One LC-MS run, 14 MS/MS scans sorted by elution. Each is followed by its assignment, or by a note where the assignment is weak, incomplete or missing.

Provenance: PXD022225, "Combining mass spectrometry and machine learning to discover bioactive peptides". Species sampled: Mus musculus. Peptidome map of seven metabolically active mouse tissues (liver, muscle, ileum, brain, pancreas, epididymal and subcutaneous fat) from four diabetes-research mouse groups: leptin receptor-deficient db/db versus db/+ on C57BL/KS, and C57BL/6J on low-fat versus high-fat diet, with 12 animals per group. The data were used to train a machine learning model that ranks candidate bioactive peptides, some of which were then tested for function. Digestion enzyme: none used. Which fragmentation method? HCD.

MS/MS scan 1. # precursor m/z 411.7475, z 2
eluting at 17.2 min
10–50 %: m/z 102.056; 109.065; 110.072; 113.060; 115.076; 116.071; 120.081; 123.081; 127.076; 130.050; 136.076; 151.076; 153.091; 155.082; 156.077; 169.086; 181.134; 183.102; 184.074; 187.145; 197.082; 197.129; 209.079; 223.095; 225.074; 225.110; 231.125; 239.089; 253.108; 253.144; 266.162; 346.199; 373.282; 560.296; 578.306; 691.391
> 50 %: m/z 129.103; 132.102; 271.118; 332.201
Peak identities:
ion	m/z
imm(H)	110.072
y1	132.102
b2	266.162
b7++	346.199
b6-H2O	560.296
b6	578.306
b7	691.391
Peptide matches:
#1 KHTGPGIL [leaning, 75%]
#2 KHTGPGLL [doubtful, 15%]
Measured neutral mass: 821.480 Da

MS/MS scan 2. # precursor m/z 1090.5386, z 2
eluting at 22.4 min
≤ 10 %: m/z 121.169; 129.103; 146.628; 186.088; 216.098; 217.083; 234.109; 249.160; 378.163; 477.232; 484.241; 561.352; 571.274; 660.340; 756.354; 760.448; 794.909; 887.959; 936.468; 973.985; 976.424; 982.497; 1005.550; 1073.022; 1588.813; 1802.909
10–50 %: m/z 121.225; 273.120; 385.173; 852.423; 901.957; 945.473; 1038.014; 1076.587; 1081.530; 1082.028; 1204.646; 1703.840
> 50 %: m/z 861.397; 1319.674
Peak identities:
ion	m/z
internal-GQ	186.088
y2-H2O	216.098
y2-NH3	217.083
y2	234.109
a2	249.160
y3-H2O	273.120
y4	378.163
internal-ADPT	385.173
y5	477.232
internal-PTADV	484.241
b4	561.352
internal-PTADVS	571.274
b13++	660.340
b6	760.448
b16++	794.909
b17++	852.423
y9	861.397
b18++	901.957
b19-H2O++	936.468
b19++	945.473
b20++	973.985
y10	976.424
b9	1005.550
b21++	1038.014
b10	1076.587
prec-H2O++	1081.530
prec-NH3++	1082.028
b12	1204.646
b13	1319.674
b16	1588.813
b17	1703.840
b18	1802.909
Peptide matches:
#1 YIKRAQTGSAGADPTADVSGQS [confident, 99%]
Share of listed intensity explained: 89% | Measured neutral mass: 2179.063 Da

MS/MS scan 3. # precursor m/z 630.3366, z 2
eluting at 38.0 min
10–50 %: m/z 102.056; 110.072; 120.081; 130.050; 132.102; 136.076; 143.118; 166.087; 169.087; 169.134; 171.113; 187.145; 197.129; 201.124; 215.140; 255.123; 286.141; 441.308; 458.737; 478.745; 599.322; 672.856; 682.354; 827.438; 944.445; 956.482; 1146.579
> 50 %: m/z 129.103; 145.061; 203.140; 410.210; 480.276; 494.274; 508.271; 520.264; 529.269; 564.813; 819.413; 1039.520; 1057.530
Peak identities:
ion	m/z
imm(E)	102.056
a2	143.118
b2	171.113
y2	203.140
b3	286.141
b9++	478.745
b10-H2O++	520.264
b10++	529.269
b7-NH3	682.354
b8	827.438
b9	956.482
b10-H2O	1039.520
b10	1057.530
y11	1146.579
Peptide matches:
#1 LGDLSRGQETLA [confident, 99%]
Share of listed intensity explained: 36% | Measured neutral mass: 1258.659 Da

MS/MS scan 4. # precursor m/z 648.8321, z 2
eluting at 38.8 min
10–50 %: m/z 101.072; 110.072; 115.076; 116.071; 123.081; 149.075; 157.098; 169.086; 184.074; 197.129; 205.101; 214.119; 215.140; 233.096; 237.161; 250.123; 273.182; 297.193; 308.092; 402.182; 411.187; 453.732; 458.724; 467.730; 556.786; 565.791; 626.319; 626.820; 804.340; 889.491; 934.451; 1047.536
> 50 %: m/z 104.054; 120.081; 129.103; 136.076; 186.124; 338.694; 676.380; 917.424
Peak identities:
ion	m/z
a1	101.072
imm(M)	104.054
imm(H)	110.072
y1	149.075
y2	250.123
b9-H2O++	402.182
b9++	411.187
b10-H2O++	458.724
b10++	467.730
b12-H2O++	565.791
b9-NH3	804.340
b10-NH3	917.424
b10	934.451
b11	1047.536
Peptide matches:
#1 QANGNHAAGILTM-[Amidated] [fairly confident, 90%]
Share of listed intensity explained: 32% | Measured neutral mass: 1295.650 Da

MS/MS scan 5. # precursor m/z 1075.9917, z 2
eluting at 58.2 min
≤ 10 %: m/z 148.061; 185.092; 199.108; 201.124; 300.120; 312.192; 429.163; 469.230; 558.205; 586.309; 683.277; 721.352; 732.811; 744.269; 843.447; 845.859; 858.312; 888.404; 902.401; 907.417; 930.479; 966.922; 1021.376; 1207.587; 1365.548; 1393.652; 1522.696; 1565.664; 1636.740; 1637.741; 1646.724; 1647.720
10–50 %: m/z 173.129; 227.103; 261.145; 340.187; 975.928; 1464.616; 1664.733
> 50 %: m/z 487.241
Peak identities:
ion	m/z
y1	148.061
a2	173.129
internal-PS	185.092
internal-PE-CO	199.108
b2	201.124
internal-PE	227.103
y2	261.145
internal-PSD	300.120
internal-PEI	340.187
internal-PSDE	429.163
y4-H2O	469.230
y4	487.241
internal-PSDEE	558.205
y5	586.309
y7	843.447
y8	930.479
y17-H2O++	966.922
y17++	975.928
y10	1207.587
y12	1393.652
y13	1522.696
b14	1565.664
a15	1636.740
a15 isotope	1637.741
b15-H2O	1646.724
b15-NH3	1647.720
b15	1664.733
Peptide matches:
#1 SLPSDEEGENYSKEVPEIE [confident, 99%]
Share of listed intensity explained: 84% | Measured neutral mass: 2149.969 Da

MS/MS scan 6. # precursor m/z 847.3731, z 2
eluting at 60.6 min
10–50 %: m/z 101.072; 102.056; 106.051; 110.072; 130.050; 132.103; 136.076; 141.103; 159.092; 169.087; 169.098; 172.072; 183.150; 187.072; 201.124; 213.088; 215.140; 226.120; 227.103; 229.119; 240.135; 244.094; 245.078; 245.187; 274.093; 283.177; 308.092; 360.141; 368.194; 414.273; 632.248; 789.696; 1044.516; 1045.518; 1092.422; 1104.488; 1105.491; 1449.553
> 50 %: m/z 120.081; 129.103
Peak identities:
ion	m/z
imm(E)	102.056
y1	132.103
imm(Y)	136.076
y2	245.187
b9	1092.422
b13	1449.553
Peptide matches:
#1 YPM[Oxidation]EPEEEANGGEIL [tentative, 60%]
#2 another sequence or form [tentative, 40%]
Measured neutral mass: 1692.732 Da

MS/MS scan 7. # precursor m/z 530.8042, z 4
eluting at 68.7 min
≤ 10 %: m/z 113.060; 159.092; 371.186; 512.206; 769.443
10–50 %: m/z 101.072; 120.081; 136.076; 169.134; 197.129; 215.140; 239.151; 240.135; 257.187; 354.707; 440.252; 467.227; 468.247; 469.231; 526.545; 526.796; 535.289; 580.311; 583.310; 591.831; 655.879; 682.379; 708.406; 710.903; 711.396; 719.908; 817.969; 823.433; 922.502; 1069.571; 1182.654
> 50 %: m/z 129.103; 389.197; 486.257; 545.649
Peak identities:
ion	m/z
imm(Q)	101.072
imm(F)	120.081
imm(Y)	136.076
internal-PV-CO	169.134
internal-PV	197.129
b2-H2O	240.135
y5++	354.707
y3	467.227
b4-H2O	468.247
b4-NH3	469.231
b4	486.257
prec-NH3++++	526.545
prec-NH3++++ isotope	526.796
y8++	535.289
y13+++	545.649
y4	580.311
b5	583.310
y9++	591.831
y10++	655.879
b6	682.379
y5	708.406
y11-H2O++	710.903
y11-NH3++	711.396
y11++	719.908
y12++	769.443
y13++	817.969
y6	823.433
y7	922.502
y8	1069.571
y9	1182.654
Peptide matches:
#1 KELDPVQKLFVDKIREY [confident, 99%]
Share of listed intensity explained: 73% | Measured neutral mass: 2119.188 Da

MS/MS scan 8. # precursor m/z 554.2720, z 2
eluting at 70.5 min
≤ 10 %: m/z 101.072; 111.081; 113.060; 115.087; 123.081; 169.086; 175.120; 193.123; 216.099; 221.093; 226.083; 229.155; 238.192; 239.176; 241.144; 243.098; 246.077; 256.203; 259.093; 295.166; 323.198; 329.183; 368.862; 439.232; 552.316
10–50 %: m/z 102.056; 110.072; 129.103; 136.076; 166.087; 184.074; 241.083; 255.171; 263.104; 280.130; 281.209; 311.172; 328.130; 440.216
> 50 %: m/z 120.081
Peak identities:
ion	m/z
a1	101.072
imm(E)	102.056
imm(F)	120.081
y1	166.087
b2	216.099
y2-NH3	263.104
y2	280.130
b3-H2O	311.172
b3	329.183
b5-H2O	439.232
b5-NH3	440.216
b6-H2O	552.316
Peptide matches:
#1 QSIAGLEENF [fairly confident, 90%]
Share of listed intensity explained: 42% | Measured neutral mass: 1106.529 Da

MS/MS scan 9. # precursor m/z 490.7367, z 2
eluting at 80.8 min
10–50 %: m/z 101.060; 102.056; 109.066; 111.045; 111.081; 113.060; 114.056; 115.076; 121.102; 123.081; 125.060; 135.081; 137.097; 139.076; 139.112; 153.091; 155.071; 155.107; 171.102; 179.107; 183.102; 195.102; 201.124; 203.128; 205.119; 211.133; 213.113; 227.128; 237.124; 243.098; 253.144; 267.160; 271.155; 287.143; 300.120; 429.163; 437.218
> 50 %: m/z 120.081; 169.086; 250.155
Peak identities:
ion	m/z
imm(E)	102.056
b1	114.056
imm(F)	120.081
y2	237.124
b2	243.098
b3	300.120
b4	429.163
Peptide matches:
#1 [Acetyl]-AEGEITTFA [confident, 98%]
Share of listed intensity explained: 23% | Measured neutral mass: 979.459 Da

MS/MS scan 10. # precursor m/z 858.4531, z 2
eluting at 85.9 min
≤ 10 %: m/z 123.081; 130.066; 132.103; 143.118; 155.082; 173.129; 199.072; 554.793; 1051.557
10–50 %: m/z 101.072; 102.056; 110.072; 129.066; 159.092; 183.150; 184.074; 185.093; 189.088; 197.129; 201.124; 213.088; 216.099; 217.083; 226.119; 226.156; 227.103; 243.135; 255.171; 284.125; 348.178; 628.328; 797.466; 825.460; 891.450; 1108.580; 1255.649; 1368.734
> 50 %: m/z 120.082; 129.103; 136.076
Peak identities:
ion	m/z
imm(E)	102.056
imm(F)	120.082
y1	132.103
internal-LS-CO	173.129
internal-SE-CO	189.088
internal-VP	197.129
b2-NH3	199.072
internal-LS	201.124
b2	216.099
internal-SE	217.083
internal-PE	227.103
y2-H2O	243.135
internal-PEG	284.125
y3	348.178
b11++	554.793
b12++	628.328
a8	797.466
b8	825.460
y8	891.450
b10	1051.557
b11	1108.580
b12	1255.649
b13	1368.734
Peptide matches:
#1 TNVPRASVPEGFLSEL [fairly confident, 90%]
Share of listed intensity explained: 58% | Measured neutral mass: 1714.892 Da

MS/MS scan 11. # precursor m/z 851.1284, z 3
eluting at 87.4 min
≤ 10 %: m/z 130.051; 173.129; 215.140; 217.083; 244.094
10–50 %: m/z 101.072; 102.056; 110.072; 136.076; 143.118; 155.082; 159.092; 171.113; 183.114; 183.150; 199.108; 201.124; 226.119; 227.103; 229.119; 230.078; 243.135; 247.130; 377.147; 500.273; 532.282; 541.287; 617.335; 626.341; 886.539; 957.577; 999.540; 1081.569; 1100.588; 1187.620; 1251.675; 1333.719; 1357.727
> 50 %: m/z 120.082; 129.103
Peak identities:
ion	m/z
a1	101.072
imm(E)	102.056
y9++	500.273
b9-H2O++	532.282
b9++	541.287
b11-H2O++	617.335
b11++	626.341
y9	999.540
b9	1081.569
y10	1100.588
y11	1187.620
b11	1251.675
y13	1357.727
Peptide matches:
#1 QELRPTLNELGISTPEELGLDKV [fairly confident, 90%]
Share of listed intensity explained: 30% | Measured neutral mass: 2550.363 Da

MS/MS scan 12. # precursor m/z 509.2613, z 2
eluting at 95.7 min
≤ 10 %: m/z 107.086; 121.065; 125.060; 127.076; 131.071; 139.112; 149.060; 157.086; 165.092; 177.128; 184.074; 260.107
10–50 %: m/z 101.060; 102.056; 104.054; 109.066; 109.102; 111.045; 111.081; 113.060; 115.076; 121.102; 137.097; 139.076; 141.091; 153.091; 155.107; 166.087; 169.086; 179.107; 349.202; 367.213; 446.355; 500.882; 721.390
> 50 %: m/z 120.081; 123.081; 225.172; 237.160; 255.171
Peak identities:
ion	m/z
imm(M)	104.054
imm(F)	120.081
y1	166.087
b7	721.390
Peptide matches:
#1 LPGPLQDMF [fairly confident, 90%]
Share of listed intensity explained: 18% | Measured neutral mass: 1016.508 Da

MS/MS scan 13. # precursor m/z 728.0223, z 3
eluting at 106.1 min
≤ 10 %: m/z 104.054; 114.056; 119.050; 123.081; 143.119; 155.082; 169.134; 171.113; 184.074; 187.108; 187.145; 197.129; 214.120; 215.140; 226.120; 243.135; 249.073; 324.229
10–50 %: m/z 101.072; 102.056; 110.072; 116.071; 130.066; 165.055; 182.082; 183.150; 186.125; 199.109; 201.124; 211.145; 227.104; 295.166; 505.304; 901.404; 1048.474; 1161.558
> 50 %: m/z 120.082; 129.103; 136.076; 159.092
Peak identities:
ion	m/z
imm(E)	102.056
imm(F)	120.082
imm(Y)	136.076
imm(W)	159.092
y1	182.082
internal-PL-CO	183.150
internal-TI-CO	187.145
internal-TI-H2O	197.129
internal-PL	211.145
internal-TI	215.140
internal-GAP	226.120
internal-IE	243.135
y2	295.166
internal-PLL	324.229
y4	505.304
b8	901.404
b9	1048.474
b10	1161.558
Peptide matches:
#1 NDRTIEGDFLWSDGAPLLY [fairly confident, 90%]
Share of listed intensity explained: 56% | Measured neutral mass: 2181.045 Da

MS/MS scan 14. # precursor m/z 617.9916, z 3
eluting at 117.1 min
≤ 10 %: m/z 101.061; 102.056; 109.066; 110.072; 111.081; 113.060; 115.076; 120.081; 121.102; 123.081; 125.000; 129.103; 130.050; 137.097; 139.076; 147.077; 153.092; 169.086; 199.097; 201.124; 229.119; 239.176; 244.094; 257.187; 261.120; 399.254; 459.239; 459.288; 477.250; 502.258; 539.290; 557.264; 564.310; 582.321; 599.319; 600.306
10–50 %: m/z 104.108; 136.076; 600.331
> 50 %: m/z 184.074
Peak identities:
ion	m/z
imm(E)	102.056
y1-NH3	130.050
imm(Y)	136.076
y1	147.077
a2	201.124
b2	229.119
y2-NH3	244.094
y2	261.120
Peptide matches:
#1 LDEDM[Oxidation]LLKVLEYLNQ [tentative, 60%]
#2 another sequence or form [tentative, 40%]
Measured neutral mass: 1850.953 Da